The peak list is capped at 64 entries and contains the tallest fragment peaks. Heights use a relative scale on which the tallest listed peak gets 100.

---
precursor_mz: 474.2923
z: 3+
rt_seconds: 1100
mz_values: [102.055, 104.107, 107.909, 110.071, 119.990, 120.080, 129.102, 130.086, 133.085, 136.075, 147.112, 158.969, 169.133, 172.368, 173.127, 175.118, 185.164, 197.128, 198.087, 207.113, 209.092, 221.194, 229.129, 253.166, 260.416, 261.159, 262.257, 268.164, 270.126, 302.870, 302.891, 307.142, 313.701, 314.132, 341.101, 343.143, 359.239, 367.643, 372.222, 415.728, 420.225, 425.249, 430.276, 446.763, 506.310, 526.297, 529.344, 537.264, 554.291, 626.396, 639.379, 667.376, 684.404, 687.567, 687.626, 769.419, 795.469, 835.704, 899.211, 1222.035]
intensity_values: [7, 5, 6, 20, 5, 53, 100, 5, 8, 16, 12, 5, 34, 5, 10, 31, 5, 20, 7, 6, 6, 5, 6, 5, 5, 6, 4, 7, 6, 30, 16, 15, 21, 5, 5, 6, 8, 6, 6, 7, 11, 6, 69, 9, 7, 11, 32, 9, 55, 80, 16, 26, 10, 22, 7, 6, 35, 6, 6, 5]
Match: [+26.0157]-LREELKPVALAR, 0.75 / anything else, 0.25
Measured neutral mass: 1419.855 Da
Explained peaks:
m/z 102.055: immonium E
m/z 169.133: internal-PV-CO
m/z 175.118: y_1+
m/z 197.128: internal-PV
m/z 229.129: y_2-NH3+
m/z 268.164: internal-PVA
m/z 313.701: y_6++
m/z 359.239: y_3+
m/z 425.249: b_3+
m/z 430.276: y_4+
m/z 446.763: b_7++
m/z 526.297: a_4+
m/z 529.344: y_5+
m/z 537.264: b_4-NH3+
m/z 554.291: b_4+
m/z 626.396: y_6+
m/z 639.379: a_5+
m/z 667.376: b_5+
m/z 795.469: b_6+

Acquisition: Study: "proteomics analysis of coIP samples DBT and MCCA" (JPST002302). The sample was taken from Mus musculus. Conditions of this sample: treatment: anti-DBT antibody pull-down. The protein sample was treated with trypsin for digestion. Tandem mass spectra were obtained on Q Exactive by means of HCD fragmentation.